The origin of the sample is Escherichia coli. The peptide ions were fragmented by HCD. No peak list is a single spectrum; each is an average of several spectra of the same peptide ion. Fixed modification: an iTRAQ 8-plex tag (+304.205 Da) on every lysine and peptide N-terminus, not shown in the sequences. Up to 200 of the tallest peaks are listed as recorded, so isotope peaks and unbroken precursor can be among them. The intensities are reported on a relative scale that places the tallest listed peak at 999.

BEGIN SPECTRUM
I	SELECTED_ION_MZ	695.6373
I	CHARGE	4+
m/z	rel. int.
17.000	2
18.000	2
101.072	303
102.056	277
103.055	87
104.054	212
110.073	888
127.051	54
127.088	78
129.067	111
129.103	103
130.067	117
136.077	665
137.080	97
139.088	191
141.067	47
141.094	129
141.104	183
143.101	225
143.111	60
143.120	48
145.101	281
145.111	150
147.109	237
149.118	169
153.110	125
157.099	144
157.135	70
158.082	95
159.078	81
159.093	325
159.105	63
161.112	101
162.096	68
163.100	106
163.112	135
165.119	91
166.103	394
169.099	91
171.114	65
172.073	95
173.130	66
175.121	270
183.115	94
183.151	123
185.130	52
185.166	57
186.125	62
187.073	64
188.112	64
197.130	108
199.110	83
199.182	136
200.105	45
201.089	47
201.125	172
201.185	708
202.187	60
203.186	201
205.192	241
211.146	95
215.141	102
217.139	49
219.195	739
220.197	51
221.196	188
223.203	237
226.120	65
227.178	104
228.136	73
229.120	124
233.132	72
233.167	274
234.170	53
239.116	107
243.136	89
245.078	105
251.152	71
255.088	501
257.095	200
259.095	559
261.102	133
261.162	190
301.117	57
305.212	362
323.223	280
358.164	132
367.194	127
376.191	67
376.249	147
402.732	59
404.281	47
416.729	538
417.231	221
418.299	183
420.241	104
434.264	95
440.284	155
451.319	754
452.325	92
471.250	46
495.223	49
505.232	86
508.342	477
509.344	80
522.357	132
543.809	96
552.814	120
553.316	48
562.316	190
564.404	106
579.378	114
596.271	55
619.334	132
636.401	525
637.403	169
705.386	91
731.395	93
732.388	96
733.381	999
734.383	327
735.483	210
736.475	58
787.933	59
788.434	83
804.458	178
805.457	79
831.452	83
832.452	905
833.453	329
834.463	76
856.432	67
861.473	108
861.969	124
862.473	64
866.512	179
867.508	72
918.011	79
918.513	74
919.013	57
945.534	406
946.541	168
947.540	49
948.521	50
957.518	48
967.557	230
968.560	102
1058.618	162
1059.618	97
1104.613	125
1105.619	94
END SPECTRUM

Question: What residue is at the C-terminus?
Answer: K, lysine.

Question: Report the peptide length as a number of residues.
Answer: Number of residues: 20.

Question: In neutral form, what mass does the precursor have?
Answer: The calculation (m/z − 1.00728) × 4 returns 2778.520 Da.

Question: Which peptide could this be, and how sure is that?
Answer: QEGNVILFIDELHTMVGAGK [99%]

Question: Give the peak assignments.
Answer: y1 451.319; y2 508.342; y3 579.378; y4 636.401; y6 866.512; y7 967.557; y8 1104.613; y8^2+ 552.814; y11^2+ 731.395; y12^2+ 787.933; y13^2+ 861.473; y14^2+ 918.011; b2 562.316; b3 619.334; b4 733.381; b5 832.452; b6 945.534; b7 1058.618; b14^2+ 957.518; y8-18^2+ 543.809; b14-18^2+ 948.521; a4 705.386; a5 804.458; VGA internal 228.136; EGN internal 301.117; IDE internal 358.164; FID internal 376.191; NVIL internal 440.284; IDEL internal 471.250; DELH internal 495.223; FIDE internal 505.232; imm Q 101.072; imm E 102.056; imm M 104.054; imm H 110.073; whole tag 305.212; y1 iso1 452.325; y2 iso1 509.344; y8^2+ iso1 553.316; y4 iso1 637.403; b4 iso1 734.383; y12^2+ iso1 788.434; a5 iso1 805.457; b5 iso1 833.453; b5 iso2 834.463; y13^2+ iso1 861.969; y13^2+ iso2 862.473; y6 iso1 867.508; y14^2+ iso1 918.513; y14^2+ iso2 919.013; b6 iso1 946.541; b6 iso2 947.540; y7 iso1 968.560; b7 iso1 1059.618; y8 iso1 1105.619

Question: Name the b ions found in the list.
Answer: b2, b3, b4, b5, b6, b7 and b14.